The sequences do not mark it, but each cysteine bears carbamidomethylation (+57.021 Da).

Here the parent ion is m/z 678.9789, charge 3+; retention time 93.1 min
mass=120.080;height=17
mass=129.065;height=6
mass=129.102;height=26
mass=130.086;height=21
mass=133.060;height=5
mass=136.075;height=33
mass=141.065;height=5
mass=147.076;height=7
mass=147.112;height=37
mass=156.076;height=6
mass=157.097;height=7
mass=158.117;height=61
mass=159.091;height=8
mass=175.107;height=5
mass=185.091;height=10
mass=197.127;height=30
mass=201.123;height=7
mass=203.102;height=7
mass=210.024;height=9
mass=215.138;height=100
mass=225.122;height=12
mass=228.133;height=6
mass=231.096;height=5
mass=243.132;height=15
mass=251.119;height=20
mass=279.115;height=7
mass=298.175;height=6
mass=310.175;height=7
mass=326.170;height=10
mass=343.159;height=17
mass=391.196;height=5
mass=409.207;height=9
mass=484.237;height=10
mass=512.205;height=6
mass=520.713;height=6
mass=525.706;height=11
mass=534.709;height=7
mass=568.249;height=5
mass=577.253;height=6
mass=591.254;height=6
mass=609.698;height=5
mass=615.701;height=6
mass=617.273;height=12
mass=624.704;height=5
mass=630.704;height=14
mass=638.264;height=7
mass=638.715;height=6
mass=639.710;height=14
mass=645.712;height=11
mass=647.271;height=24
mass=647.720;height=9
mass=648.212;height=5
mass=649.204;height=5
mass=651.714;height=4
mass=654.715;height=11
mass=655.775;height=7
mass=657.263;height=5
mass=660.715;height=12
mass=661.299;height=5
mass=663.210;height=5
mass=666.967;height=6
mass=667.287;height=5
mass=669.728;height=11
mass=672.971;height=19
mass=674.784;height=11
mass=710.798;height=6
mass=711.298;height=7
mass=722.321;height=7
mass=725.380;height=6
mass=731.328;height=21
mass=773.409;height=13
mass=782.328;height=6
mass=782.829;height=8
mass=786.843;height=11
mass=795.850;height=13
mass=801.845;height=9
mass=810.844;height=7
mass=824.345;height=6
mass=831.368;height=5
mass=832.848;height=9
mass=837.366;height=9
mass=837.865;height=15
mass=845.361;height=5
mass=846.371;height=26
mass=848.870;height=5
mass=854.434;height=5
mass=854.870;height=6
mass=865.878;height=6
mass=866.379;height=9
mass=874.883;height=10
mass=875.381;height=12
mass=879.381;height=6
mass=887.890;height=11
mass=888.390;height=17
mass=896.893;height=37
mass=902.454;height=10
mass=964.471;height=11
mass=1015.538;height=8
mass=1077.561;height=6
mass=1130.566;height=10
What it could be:
* ELTTEIDNNIEQISSYK and a potassium ion in place of a proton (+37.956 Da), position not fixed by the fragments, 90%
Protein match: Keratin, type I cytoskeletal 10 (KRT10, P13645)
Location: 346-362
Species: Homo sapiens
Annotated peaks:
y1: 147.112
y2: 310.175
y4: 484.237
y6: 725.380
y7: 854.434
y11++: 674.784
y12++: 731.328
y13++: 795.850
y14++: 846.371
y15++: 896.893
b2: 243.132
y1-H2O: 129.102
y1-NH3: 130.086
y2-NH3++: 147.076
y12-H2O++: 722.321
y13-H2O++: 786.843
y14-H2O++: 837.366
y14-NH3++: 837.865
y15-H2O++: 887.890
y15-NH3++: 888.390
b2-H2O: 225.122
b3-H2O: 326.170
a2: 215.138
parent-H2O+++: 672.971
immonium Y: 136.075

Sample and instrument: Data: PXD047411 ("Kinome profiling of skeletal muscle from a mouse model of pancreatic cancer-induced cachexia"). The specimen is from Mus musculus. Protein cleavage by trypsin. Acquisition details: instrument Q Exactive HF, fragmentation HCD.